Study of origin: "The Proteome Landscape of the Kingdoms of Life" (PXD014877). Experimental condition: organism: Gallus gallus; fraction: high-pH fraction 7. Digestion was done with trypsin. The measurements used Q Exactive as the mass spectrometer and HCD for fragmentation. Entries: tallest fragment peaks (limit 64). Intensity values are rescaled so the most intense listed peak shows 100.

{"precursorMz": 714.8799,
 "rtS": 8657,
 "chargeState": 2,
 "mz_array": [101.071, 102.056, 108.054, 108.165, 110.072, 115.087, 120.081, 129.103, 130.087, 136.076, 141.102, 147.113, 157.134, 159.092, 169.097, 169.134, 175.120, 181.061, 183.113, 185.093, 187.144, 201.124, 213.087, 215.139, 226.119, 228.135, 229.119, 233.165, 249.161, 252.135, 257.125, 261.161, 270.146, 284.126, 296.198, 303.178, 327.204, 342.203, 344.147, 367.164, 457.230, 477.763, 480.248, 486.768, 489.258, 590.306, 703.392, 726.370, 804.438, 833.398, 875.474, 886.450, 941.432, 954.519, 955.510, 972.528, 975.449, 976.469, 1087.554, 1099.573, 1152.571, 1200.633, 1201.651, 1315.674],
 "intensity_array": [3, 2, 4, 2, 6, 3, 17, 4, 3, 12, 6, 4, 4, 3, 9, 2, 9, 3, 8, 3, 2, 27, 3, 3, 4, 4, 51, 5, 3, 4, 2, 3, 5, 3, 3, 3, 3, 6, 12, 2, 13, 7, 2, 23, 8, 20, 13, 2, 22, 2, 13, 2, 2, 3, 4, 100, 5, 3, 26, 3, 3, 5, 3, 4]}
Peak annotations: 101.071 = immonium Q, 141.102 = internal PA-28, 159.092 = immonium W, 169.097 = internal PA, 175.120 = y1, 185.093 = internal DP-28, 187.144 = internal TI-28, 201.124 = a2, 213.087 = internal DP, 215.139 = internal TI, 229.119 = b2, 252.135 = internal PAT-18, 270.146 = internal PAT, 284.126 = internal DPA, 303.178 = y2, 342.203 = b3, 344.147 = internal DID, 457.230 = b4, 477.763 = y8-18^2, 486.768 = y8^2, 489.258 = y3, 590.306 = y4, 703.392 = y5, 726.370 = b7, 804.438 = y6, 875.474 = y7, 954.519 = y8-18, 955.510 = y8-17, 972.528 = y8, 1087.554 = y9, 1200.633 = y10, 1315.674 = y11
Interpretation: LDIDPATITWQR 0.99
Modified residues: none | Elemental formula: C64H101N17O20 | Explained intensity: 76% | Cleavages seen: 11 of 11 | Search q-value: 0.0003